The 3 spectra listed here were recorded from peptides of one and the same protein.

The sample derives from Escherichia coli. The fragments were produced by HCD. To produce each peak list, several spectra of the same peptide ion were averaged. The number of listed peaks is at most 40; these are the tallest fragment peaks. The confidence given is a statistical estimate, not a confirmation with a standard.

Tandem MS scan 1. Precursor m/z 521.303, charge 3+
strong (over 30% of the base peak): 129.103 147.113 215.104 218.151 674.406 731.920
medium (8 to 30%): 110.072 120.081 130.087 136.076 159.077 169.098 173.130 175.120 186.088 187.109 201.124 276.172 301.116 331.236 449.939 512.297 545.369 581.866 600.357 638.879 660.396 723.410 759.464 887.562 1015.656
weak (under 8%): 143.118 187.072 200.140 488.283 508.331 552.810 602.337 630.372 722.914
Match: VDANFKKVDTILAK
Reliability: high
Marked peaks:
mz,ion
120.081,imm(F)
129.103,y1-H2O
130.087,y1-NH3
147.113,y1
159.077,internal DA-CO
186.088,internal AN
187.072,internal DA
187.109,a2
200.140,y2-H2O
201.124,y2-NH3
215.104,b2
218.151,y2
276.172,internal FK
301.116,internal DAN
331.236,y3
449.939,y12+++
488.283,y13+++
508.331,y9++
545.369,y5
581.866,y10++
630.372,y11-NH3++
660.396,y6
674.406,y12++
722.914,y13-H2O++
723.410,y13-NH3++
731.920,y13++
759.464,y7
887.562,y8
1015.656,y9

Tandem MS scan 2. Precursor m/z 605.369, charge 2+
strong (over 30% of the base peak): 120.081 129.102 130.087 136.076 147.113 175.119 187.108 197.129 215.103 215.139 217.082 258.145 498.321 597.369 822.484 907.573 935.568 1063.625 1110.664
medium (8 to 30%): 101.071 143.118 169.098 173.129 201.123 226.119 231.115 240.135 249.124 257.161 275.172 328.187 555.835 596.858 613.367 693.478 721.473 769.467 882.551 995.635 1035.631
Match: VDLLRPQLQK
Reliability: high
Marked peaks:
mz,ion
101.071,imm(Q)
129.102,y1-H2O
130.087,y1-NH3
147.113,y1
187.108,a2
215.103,b2
226.119,internal PQ
257.161,y2-H2O
258.145,y2-NH3
275.172,y2
328.187,b3
498.321,y8++
555.835,y9++
596.858,precursor-NH3++
597.369,b5
613.367,y5
769.467,y6
822.484,b7
882.551,y7
907.573,a8
935.568,b8
995.635,y8
1035.631,a9
1063.625,b9
1110.664,y9

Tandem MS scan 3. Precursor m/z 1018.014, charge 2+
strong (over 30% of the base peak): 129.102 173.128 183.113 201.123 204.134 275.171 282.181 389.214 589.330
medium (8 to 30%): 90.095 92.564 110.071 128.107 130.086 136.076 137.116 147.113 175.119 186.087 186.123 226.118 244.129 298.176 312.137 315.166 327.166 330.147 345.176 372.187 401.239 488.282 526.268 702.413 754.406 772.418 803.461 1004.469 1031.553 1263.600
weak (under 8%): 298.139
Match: VTVTDKQCEPMTITVNAGK
Reliability: high
Marked peaks:
mz,ion
129.102,y1-H2O
130.086,y1-NH3
147.113,y1
173.128,a2
183.113,b2-H2O
186.087,internal NA
186.123,y2-H2O
201.123,b2
204.134,y2
244.129,internal DK
275.171,y3
282.181,b3-H2O
312.137,internal PMT-H2O
315.166,internal TVN
327.166,internal TDK-H2O
330.147,internal PMT
345.176,internal TDK
372.187,y4-NH3
389.214,y4
401.239,b4
488.282,y5
589.330,y6
702.413,y7
754.406,b7-H2O
772.418,b7
803.461,y8
1004.469,b9
1031.553,y10
1263.600,y12

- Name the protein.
  Iron uptake system component EfeO (efeO, P0AB24).

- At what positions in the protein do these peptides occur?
  VTVTDKQCEPMTITVNAGK (34-52), VDLLRPQLQK (302-311), VDANFKKVDTILAK (320-333).

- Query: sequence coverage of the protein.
  Covered residues: 43/375 (11%).